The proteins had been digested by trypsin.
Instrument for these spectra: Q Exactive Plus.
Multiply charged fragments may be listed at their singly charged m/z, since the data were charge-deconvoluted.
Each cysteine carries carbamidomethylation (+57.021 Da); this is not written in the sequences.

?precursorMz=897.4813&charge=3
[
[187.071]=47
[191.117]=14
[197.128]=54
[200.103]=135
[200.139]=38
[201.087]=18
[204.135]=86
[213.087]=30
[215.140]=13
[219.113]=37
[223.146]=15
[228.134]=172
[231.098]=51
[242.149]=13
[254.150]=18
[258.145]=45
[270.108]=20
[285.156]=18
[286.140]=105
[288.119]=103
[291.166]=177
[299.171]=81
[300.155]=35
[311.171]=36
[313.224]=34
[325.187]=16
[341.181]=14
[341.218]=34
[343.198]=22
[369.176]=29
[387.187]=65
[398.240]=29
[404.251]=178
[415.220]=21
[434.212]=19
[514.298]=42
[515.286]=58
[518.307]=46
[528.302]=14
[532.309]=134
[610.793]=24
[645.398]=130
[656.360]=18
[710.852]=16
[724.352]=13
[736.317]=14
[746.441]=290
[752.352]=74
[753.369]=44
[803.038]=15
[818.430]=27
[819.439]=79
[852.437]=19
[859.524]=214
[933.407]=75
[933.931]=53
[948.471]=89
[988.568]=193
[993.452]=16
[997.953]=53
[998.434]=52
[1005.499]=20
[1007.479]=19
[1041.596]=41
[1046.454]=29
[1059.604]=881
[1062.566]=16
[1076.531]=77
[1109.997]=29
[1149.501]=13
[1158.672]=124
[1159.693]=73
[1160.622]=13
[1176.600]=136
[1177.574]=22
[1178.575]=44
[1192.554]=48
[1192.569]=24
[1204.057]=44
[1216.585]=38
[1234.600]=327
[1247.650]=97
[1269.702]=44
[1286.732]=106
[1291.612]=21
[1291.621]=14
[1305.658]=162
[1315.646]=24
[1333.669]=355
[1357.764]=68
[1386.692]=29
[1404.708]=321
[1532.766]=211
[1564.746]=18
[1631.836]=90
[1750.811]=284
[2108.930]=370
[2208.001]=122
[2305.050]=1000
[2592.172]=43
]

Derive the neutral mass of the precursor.
Subtract 1.00728 from the m/z and multiply the result by 3: 2689.422 Da.

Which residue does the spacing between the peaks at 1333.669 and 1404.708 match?
Gap of 71.039 observed, consistent with residue mass 71.037 for alanine (A).

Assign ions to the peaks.
204.135 (y2), 291.166 (y3), 404.251 (y4), 532.309 (y5), 645.398 (y6), 746.441 (y7), 859.524 (y8), 988.568 (y9), 1059.604 (y10), 1158.672 (y11), 1286.732 (y12), 1357.764 (y13), 228.134 (b3), 341.218 (b4), 398.240 (b5), 752.352 (b8), 948.471 (b10), 1005.499 (b11), 1076.531 (b12), 1177.574 (b13), 1234.600 (b14), 1333.669 (b15), 1404.708 (b16), 1532.766 (b17), 1631.836 (b18), 514.298 (y5-H2O), 515.286 (y5-NH3), 258.145 (y5-NH3²⁺), 1041.596 (y10-H2O), 1269.702 (y12-NH3), 1216.585 (b14-H2O), 1386.692 (b16-H2O), 200.139 (a3), 313.224 (a4), 724.352 (a8), 197.128 (internal-PV), 200.103 (internal-AQ), 201.087 (internal-AE), 215.140 (internal-IT), 242.149 (internal-LQ), 254.150 (internal-PVG), 299.171 (internal-VAQ), 300.155 (internal-VAE), 325.187 (internal-PVGA), 343.198 (internal-TLQ), 415.220 (internal-AEIT)

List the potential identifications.
GGILGCGHPVGATGVAQVAEITLQLSGK
Confidence: near certain, 99%

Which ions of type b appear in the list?
b3, b4, b5, b8, b10, b11, b12, b13, b14, b15, b16, b17 and b18.

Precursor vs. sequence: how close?
Calc. m/z 897.4813, error 0.0 ppm.